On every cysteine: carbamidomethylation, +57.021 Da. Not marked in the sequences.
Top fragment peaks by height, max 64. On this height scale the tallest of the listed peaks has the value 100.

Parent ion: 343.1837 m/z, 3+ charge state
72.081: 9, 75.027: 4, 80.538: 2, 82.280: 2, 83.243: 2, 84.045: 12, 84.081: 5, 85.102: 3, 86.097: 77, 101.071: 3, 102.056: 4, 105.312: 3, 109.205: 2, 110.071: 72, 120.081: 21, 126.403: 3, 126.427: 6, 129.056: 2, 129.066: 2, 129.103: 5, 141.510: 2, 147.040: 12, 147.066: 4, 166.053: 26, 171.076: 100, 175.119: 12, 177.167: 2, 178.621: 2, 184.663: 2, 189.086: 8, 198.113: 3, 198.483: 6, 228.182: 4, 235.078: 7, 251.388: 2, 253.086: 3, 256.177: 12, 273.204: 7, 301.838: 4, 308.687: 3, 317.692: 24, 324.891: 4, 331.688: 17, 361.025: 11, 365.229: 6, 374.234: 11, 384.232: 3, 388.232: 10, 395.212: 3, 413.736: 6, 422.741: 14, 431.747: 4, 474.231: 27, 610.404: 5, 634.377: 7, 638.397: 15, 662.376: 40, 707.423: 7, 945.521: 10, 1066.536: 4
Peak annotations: 166.053 [y1 +M[+15.9949]] | 253.086 [y2 +S] | 395.212 [b3 +HTR] | 198.113 [b3²⁺] | 662.376 [b6 +PGL] | 331.688 [b6²⁺] | 388.232 [b7²⁺ +L] | 431.747 [b8²⁺ +S] | 102.056 [y1-CH4SO] | 189.086 [y2-CH4SO] | 235.078 [y2-H2O] | 422.741 [b8-H2O²⁺] | 634.377 [a6] | 86.097 [immonium L/I] | 110.071 [immonium H]
Sequence: HTRPGLLSM[+15.9949] (85%)
Modifications: oxidation on M9
Elemental formula: C43H74N14O13S
Error: +1.2 ppm
Share of listed intensity explained: 43%
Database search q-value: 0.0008
Protein: Peptidyl-prolyl cis-trans isomerase (SMACR_01404, A0A8S8ZUD7)
Residues: 147-155
Measured neutral mass: 1026.529 Da
Order taken from the database: H1-R3, P4-L6

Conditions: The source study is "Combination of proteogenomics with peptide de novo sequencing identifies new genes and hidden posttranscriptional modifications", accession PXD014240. Source species: Sordaria macrospora. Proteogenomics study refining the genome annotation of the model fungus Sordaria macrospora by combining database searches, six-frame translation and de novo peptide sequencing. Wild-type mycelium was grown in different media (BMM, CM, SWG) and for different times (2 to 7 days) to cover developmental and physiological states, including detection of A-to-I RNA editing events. Sample conditions: strain: R19027 (wild type); genotype: wild type; genome: PRJNA391581; material: mycelium; time: 7 days; medium: BMM liquid medium; method: trypsin digestion, pH 8. The proteins were cleaved with trypsin.